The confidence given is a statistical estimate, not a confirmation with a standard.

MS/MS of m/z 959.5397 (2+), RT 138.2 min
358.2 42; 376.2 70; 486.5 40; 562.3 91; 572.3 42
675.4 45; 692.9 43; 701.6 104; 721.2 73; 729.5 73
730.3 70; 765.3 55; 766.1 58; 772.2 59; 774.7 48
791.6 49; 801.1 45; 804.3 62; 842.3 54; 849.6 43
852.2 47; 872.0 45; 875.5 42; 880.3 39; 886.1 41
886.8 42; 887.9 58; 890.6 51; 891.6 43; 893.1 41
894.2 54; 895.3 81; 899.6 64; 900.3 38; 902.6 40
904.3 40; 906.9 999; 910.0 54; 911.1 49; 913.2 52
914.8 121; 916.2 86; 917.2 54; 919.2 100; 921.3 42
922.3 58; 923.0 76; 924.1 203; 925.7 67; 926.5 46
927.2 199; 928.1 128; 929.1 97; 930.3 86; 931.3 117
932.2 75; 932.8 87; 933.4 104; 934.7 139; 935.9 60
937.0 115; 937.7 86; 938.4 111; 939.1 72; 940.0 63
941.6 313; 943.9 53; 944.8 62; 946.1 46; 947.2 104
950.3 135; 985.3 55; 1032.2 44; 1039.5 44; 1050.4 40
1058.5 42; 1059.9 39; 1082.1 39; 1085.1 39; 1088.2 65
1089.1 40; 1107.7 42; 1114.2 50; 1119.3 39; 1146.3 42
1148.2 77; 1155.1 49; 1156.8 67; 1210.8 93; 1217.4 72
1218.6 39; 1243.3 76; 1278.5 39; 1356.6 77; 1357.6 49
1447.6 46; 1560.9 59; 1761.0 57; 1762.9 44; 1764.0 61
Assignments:
376.2: y1
562.3: y2
572.3: b3
675.4: y3
701.6: b4
804.3: y4
933.4: y5
950.3: p-H2O++
1356.6: b10
1357.6: b10 M+1
1447.6: y10
1560.9: y11
Peptide call: (tmt)-QLTEANVEEIWK(tmt), 0.90
Modifications: a TMT 6/10/11-plex tag on the N-terminus and a TMT 6/10/11-plex tag on K12
Calculated monoisotopic mass: 1917.0613 Da
Precursor error: +1.8 ppm
Intensity explained: 11%
Bonds covered: 9 of 11
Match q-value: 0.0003
Protein match: DEP domain-containing protein 1B (DEPDC1B, Q8WUY9)
Position in protein: 176-187
Species: Homo sapiens

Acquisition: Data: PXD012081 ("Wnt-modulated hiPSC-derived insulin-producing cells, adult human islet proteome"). The sample analysed here came from Homo sapiens. Experimental condition: run type: fraction series; material: hiPSC-derived pancreatic endocrine cells and adult pancreatic islets (mixed in TMT pool); extract: basic pH reversed-phase peptide fraction. Protein digestion was performed with trypsin. Instrument: Orbitrap Fusion, CID. Fragment tolerance: 0.5 m/z.